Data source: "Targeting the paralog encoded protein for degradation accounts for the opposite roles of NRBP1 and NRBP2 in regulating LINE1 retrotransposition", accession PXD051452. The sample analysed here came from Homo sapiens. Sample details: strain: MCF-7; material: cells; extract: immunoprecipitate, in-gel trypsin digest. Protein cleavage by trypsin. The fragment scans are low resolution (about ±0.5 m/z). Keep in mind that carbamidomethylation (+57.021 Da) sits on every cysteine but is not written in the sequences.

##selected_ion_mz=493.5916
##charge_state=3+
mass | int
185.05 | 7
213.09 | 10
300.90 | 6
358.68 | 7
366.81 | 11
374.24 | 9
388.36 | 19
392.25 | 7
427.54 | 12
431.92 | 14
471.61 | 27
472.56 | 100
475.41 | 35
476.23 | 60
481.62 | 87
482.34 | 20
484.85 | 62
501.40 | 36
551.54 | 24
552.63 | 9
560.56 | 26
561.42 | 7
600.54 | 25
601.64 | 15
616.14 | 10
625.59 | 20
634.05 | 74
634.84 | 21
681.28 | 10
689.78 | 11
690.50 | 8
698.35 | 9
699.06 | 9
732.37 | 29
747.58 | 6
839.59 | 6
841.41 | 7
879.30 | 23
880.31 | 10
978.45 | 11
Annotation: 388.36 is y3, 501.40 is y4, 600.54 is y5, 300.90 is y5^2+, 747.58 is y6, 560.56 is y9^2+, 634.05 is y10^2+, 698.35 is y11^2+, 213.09 is b2, 732.37 is b6, 366.81 is b6^2+, 879.30 is b7, 978.45 is b8, 551.54 is y9-18^2+, 185.05 is a2, 374.24 is y6^2+ or y9^3+, 880.31 is b7 isotope
Plausible peptides:
1) T(-18.01)EM(+15.99)ENEFVLIKK - 60%
2) TE(-18.01)M(+15.99)ENEFVLIKK - 30%
These differ only in where the modification sits.
Taxon: Homo sapiens